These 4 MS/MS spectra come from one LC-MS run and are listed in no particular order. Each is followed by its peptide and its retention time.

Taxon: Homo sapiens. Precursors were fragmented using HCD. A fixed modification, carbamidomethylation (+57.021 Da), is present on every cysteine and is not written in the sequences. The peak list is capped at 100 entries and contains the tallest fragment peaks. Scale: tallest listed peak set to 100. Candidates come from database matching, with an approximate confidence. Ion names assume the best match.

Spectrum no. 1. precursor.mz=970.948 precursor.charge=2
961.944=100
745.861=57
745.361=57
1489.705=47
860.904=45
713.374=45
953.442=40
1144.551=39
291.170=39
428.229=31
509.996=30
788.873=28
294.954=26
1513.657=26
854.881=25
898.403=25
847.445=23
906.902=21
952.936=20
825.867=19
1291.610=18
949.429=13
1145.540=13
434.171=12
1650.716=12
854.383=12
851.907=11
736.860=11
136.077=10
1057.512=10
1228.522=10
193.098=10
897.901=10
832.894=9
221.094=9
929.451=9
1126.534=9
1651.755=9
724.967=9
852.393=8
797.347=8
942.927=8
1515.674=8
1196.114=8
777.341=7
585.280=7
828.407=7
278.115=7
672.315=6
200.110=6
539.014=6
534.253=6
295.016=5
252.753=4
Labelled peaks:
y3	291.170
y4	428.229
y6	713.374
y7	828.407
y8	929.451
y9	1057.512
y10	1144.551
y11	1291.610
y13	1489.705
y13^2	745.361
y14^2	788.873
y16^2	860.904
b2	221.094
b3	278.115
b8	797.347
b12	1228.522
b14	1513.657
b15	1650.716
b15^2	825.867
b16^2	854.383
b17^2	897.901
y10-18	1126.534
y16-18^2	851.907
y16-17^2	852.393
b5-18	434.171
a2	193.098
p-18^2	961.944
imm. Y	136.077
y13^2 M+1	745.861
What it could be: {"GYGSSPTFSQTDREHGSK": "99%"}
Eluted at 24.4 min

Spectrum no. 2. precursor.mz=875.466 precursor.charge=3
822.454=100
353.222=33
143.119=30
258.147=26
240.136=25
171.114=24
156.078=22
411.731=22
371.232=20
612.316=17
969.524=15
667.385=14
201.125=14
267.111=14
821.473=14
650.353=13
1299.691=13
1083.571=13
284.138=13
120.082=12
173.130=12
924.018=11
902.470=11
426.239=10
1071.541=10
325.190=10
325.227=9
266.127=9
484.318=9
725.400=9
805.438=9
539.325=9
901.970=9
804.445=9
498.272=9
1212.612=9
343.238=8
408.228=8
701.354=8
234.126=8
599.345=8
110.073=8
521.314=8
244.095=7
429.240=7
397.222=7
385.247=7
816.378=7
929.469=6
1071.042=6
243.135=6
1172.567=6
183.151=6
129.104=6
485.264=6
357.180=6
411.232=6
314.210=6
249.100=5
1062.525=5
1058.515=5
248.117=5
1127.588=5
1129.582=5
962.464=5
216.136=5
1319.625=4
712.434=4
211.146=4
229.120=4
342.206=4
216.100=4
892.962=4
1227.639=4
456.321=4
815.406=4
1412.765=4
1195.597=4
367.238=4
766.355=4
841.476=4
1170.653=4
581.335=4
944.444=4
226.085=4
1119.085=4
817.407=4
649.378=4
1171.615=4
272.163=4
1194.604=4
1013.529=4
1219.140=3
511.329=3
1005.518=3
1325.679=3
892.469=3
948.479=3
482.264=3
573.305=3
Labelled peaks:
y1	156.078
y2	284.138
y3	397.222
y4	498.272
y5	612.316
y6	725.400
y7	822.454
y7^2	411.731
y8	969.524
y8^2	485.264
y9	1083.571
y10	1212.612
y17^2	1013.529
y18^2	1071.042
y19^2	1127.588
y21^2	1227.639
b2	171.114
b3	258.147
b4	371.232
b5	484.318
b6	599.345
b7	712.434
b8	841.476
b11	1170.653
b12	1299.691
b12^2	650.353
b13	1412.765
b16^2	901.970
y2-18	266.127
y2-17	267.111
y7-18	804.445
y10-18	1194.604
y18-17^2	1062.525
b3-18	240.136
b4-18	353.222
b6-18	581.335
b16-18^2	892.962
a2	143.119
a4	343.238
a5	456.321
SL-28 internal	173.130
PL-28 internal	183.151
SL internal	201.125
PL internal	211.146
NT internal	216.100
SK internal	216.136
NE-18 internal	226.085
ID internal	229.120
LE internal	243.135
NE internal	244.095
SLI internal	314.210
PLN internal	325.190
LID internal	342.206
NEL internal	357.180
PLNT internal	426.239
SLID internal	429.240
PLNTI internal	539.325
PLNTIQ internal	667.385
imm. H	110.073
imm. F	120.082
b16^2 M+1	902.470
y18^2 M+1	1071.541
y10-18 M+1	1195.597
What it could be: {"AVSLIDLESKNELENFPLNTIQH": "99%"}
Eluted at 57.9 min

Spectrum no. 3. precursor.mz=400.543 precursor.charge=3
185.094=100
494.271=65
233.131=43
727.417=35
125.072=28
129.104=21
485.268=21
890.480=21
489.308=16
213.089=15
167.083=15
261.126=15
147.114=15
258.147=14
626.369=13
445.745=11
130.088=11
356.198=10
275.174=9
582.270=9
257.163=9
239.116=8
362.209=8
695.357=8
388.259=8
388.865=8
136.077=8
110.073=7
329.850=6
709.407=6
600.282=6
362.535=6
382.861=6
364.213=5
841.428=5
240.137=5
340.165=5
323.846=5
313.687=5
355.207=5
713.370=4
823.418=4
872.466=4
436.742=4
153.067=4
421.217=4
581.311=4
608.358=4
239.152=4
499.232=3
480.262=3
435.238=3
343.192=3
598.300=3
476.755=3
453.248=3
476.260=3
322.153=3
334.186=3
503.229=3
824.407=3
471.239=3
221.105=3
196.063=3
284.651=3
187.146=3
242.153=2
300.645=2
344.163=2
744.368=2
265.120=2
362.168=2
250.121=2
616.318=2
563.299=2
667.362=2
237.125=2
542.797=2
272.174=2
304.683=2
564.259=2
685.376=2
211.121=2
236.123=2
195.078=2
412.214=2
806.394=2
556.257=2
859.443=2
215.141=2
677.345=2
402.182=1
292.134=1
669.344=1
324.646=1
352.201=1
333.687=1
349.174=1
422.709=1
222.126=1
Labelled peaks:
y1	147.114
y2	275.174
y3	388.259
y4	489.308
y5	626.369
y5^2	313.687
y6	727.417
y6^2	364.213
y7	890.480
y7^2	445.745
y8^2	494.271
y8^3	329.850
y9^2	542.797
b2	213.089
y1-18	129.104
y1-17	130.088
y2-18	257.163
y2-17	258.147
y5-18	608.358
y5-18^2	304.683
y6-18	709.407
y6-18^2	355.207
y7-18	872.466
y7-18^2	436.742
y8-18^2	485.268
b2-18	195.078
b3-18	292.134
a2	185.094
TI-28 internal	187.146
TH-28 internal	211.121
TI internal	215.141
TH-18 internal	221.105
PY-28 internal	233.131
YT-28 internal	237.125
TH internal	239.116
IQ internal	242.153
PY internal	261.126
YT internal	265.120
THT-18 internal	322.153
THT internal	340.165
HTI internal	352.201
YTH internal	402.182
THTI internal	453.248
HTIQ internal	480.262
PYTH internal	499.232
YTHT internal	503.229
PYTHT internal	600.282
PYTHTI internal	713.370
imm. H	110.073
imm. Y	136.077
What it could be: {"DPPYTHTIQK": "99%"}
Eluted at 25.3 min

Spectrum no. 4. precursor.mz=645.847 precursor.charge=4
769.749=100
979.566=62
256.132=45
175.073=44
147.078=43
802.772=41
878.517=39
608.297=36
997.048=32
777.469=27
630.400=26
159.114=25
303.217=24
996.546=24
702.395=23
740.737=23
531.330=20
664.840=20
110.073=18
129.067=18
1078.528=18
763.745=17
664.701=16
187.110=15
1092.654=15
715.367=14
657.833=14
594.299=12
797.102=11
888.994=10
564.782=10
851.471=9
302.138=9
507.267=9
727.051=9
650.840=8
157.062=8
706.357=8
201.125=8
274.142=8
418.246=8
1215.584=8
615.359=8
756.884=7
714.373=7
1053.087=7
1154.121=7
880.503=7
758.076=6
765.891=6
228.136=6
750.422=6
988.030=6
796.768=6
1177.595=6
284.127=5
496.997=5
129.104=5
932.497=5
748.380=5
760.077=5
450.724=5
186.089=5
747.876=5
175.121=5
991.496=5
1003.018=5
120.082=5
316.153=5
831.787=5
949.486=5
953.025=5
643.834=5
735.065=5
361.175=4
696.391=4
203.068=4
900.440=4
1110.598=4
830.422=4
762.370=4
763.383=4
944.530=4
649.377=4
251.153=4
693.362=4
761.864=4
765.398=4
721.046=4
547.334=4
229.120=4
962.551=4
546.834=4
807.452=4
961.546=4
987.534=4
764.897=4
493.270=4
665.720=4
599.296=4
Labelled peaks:
y2	303.217
y3	418.246
y4	531.330
y5	630.400
y6	777.469
y7	878.517
y8	979.566
y9	1092.654
y9^2	546.834
y10^2	615.359
y14^2	888.994
y15^2	953.025
y16^2	996.546
y16^3	664.701
y17^2	1053.087
y17^3	702.395
y18^2	1110.598
y18^3	740.737
y19^2	1154.121
y19^3	769.749
y20^3	802.772
y21^3	831.787
b2	175.073
b3	274.142
b4	361.175
y1-18	129.104
y16-18^2	987.534
y16-17^2	988.030
b2-18	157.062
b3-18	256.132
a2	147.078
SV-28 internal	159.114
SV internal	187.110
IS internal	201.125
SD internal	203.068
DI internal	229.120
HL internal	251.153
VSD-18 internal	284.127
VSD internal	302.138
SDI internal	316.153
imm. H	110.073
imm. F	120.082
y9^2 M+1	547.334
y16^2 M+1	997.048
What it could be: {"SSVSDISQYRVEHLTTFVLDRK": "99%"}
Eluted at 52.5 min